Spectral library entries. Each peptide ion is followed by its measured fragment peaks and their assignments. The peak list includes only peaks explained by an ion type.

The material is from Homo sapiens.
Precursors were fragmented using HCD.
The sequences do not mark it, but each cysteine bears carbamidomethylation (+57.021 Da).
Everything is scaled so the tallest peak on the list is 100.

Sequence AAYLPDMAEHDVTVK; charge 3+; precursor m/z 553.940
102.055	8	immonium E
110.072	7	immonium H
115.087	28	a2
129.102	17	y1-H2O
130.087	14	y1-NH3
136.076	92	immonium Y
143.082	19	b2
147.113	25	y1
173.128	4	internal VT-CO
185.091	6	internal PD-CO
201.122	4	internal VT
207.113	4	internal AY-CO
213.087	21	internal PD
215.140	9	y4-NH3++
235.107	12	internal AY
246.181	4	y2
249.160	29	internal YL-CO
277.155	5	internal YL
306.145	27	b3
344.127	9	internal PDM
347.227	6	y3
415.164	5	internal PDMA
446.295	6	y4
515.256	19	y9++
561.320	6	y5
572.768	10	y10++
612.286	6	y11-H2O++
621.295	100	y11++
677.838	14	y12++
698.381	10	y6
827.423	9	y7
898.460	11	y8
1029.493	8	y9
1144.536	9	y10
1241.587	10	y11
Estimated probability: 0.99

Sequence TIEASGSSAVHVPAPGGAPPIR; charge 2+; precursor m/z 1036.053
110.071	3	immonium H
175.119	4	y1
187.144	10	a2
209.139	3	internal VH-CO
215.139	8	b2
237.134	5	internal VH
308.171	1	internal AVH
336.203	1	internal VHV
344.181	5	b3
415.218	2	b4
451.229	1	internal PAPGGA
465.282	7	y4-NH3
482.308	9	y4
502.251	1	b5
541.260	1	b6-H2O
553.346	1	y5
628.297	1	b7-H2O
646.304	2	b7
715.326	2	b8-H2O
747.414	2	y8-NH3
764.441	13	y8
786.362	5	b9-H2O
804.370	3	b9
835.480	4	y9
864.466	1	y19++
885.430	3	b10-H2O
903.443	4	b10
915.509	2	y10-NH3
928.986	1	y20++
929.486	2	y20++ M+1
932.532	100	y10
1012.504	5	a11
1022.485	3	b11-H2O
1027.042	1	precursor-H2O++
1031.599	20	y11
1040.500	19	b11
1111.570	4	a12
1139.567	12	b12
1151.632	1	y12-NH3
1168.657	25	y12
1267.725	7	y13
1307.664	2	b14
1338.765	2	y14
1425.795	2	y15
1569.845	2	y17
1656.878	3	y18
Estimated probability: 0.99

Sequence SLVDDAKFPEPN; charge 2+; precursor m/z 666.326
120.081	5	immonium F
133.061	5	y1
173.129	66	a2
201.124	61	b2
213.088	8	y2-NH3
215.103	6	internal VD
230.114	100	y2
300.192	6	b3
330.130	5	internal VDD
401.170	3	internal VDDA
430.196	4	internal DDAK
438.199	4	y4-H2O
456.209	21	y4
601.289	4	b6
603.280	13	y5
731.373	9	y6
802.413	10	y7
858.439	6	b8-H2O
876.438	21	b8
917.434	10	y8
1032.466	27	y9
1102.546	18	b10
1131.547	19	y10
Estimated probability: 0.99

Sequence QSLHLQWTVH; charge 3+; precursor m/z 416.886
110.072	53	immonium H
156.077	100	y1
159.092	19	immonium W
198.088	4	b2-H2O
223.156	5	internal LH-CO
224.619	5	b4-H2O++
237.136	4	y2-H2O
242.151	4	internal LQ
251.151	11	internal LH
255.146	20	y2
311.172	6	b3-H2O
326.665	4	y5-H2O++
338.183	6	y3-H2O
345.191	6	b6-H2O++
356.193	19	y3
410.885	17	precursor-H2O+++
448.231	17	b4-H2O
449.215	38	b4-NH3
452.225	3	y7-NH3++
460.741	10	y7++
466.247	3	b4
488.755	4	b8-H2O++
517.281	4	y8++
542.274	23	y4
561.314	7	b5-H2O
562.301	18	b5-NH3
579.326	20	b5
653.305	12	y5-NH3
670.334	4	y5
689.373	4	b6-H2O
690.360	15	b6-NH3
783.414	5	y6
Estimated probability: 0.99

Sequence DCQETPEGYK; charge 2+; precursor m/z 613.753
101.071	41	immonium Q
129.102	24	y1-H2O
130.086	16	y1-NH3
133.043	11	immonium C(cam)
136.075	32	immonium Y
147.112	32	y1
199.107	6	internal TP
227.102	13	internal PE
240.095	11	internal QE-H2O
248.069	26	a2
258.107	14	internal QE
276.064	55	b2
284.124	21	internal PEG
289.094	6	internal CQ
297.150	5	y5++
310.175	11	y2
341.144	5	internal QET-H2O
359.156	9	internal QET
367.197	46	y3
404.122	9	b3
447.185	13	internal PEGY
467.218	11	y8-H2O++
496.243	8	y4
533.162	6	b4
575.281	6	y5-H2O
593.292	100	y5
676.329	8	y6-H2O
694.339	49	y6
805.368	18	y7-H2O
806.360	5	y7-NH3
823.381	41	y7
933.430	11	y8-H2O
934.413	48	y8-NH3
951.443	25	y8
Estimated probability: 0.99